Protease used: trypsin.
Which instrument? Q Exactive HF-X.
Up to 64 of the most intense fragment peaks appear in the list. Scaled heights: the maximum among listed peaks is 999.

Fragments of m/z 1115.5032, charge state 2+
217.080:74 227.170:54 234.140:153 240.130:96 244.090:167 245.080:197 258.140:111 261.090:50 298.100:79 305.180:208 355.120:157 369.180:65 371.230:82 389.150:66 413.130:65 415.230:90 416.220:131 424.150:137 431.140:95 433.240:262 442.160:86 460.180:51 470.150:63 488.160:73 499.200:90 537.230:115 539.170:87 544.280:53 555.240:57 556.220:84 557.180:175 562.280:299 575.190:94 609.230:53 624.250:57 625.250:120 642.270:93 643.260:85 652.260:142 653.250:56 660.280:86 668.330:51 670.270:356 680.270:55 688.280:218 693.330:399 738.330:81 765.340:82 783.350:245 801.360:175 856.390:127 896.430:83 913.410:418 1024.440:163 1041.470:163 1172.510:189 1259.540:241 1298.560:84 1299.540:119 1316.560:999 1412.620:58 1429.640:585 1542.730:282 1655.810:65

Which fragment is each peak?
217.08: a2; 245.08: b2; 261.09: internal ME; 305.18: y3; 371.23: internal GSLL; 389.15: internal MEQ; 413.13: b4-H2O; 415.23: y4-H2O; 416.22: y4-NH3; 424.15: internal YME; 431.14: b4; 433.24: y4; 470.15: b5-H2O; 488.16: b5; 544.28: y5-H2O; 557.18: b6-H2O; 562.28: y5; 575.19: b6; 660.28: a7; 670.27: b7-H2O; 688.28: b7; 693.33: y6; 783.35: b8-H2O; 801.36: b8; 856.39: y7; 896.43: b9-H2O; 913.41: y8; 1024.44: y9-NH3; 1041.47: y9; 1172.51: y10; 1259.54: y11; 1298.56: y12-H2O; 1299.54: y12-NH3; 1316.56: y12; 1412.62: y13-NH3; 1429.64: y13; 1542.73: y14; 1655.81: y15

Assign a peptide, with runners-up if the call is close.
DEGEGSLLLGSMQGYMEQASK
Posterior probability: 0.99
Alternative assignments: n/a